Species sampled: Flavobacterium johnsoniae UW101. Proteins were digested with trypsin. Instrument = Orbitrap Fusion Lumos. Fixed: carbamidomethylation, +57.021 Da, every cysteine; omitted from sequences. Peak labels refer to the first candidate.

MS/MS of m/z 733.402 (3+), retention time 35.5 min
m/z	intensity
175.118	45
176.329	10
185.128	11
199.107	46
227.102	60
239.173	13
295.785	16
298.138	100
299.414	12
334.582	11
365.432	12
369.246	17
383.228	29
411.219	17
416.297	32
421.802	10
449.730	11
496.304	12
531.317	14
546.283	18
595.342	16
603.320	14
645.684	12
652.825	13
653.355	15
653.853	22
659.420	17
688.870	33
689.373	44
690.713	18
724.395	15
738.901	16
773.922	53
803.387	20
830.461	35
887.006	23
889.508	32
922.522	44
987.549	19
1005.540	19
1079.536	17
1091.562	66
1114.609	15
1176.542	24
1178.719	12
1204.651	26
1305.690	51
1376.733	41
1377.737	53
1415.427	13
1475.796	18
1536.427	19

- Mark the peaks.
  175.118: y1 +R, 416.297: y3 +KI, 531.317: y4 +D, 659.420: y5 +K, 889.508: y7 +TE, 1091.562: y9 +SD, 546.283: y9^2+, 1204.651: y10 +L, 1305.690: y11 +T, 653.355: y11^2+, 1376.733: y12 +A, 688.870: y12^2+, 1475.796: y13 +V, 773.922: y14^2+ +A, 830.461: y15^2+ +L, 887.006: y16^2+ +I, 922.522: y17^2+ +A, 690.713: y19^3+ +PE, 185.128: int AI, 199.107: int PE-CO, 227.102: int PE, 298.138: int APE, 369.246: int AILA, 411.219: int PEAI, 595.342: int PEAILA, 653.853: y11^2+ M+1, 689.373: y12^2+ M+1, 1377.737: y12 M+1

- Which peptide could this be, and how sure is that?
  #1 GAPEAILAVATLSDTEKDKIR - 99%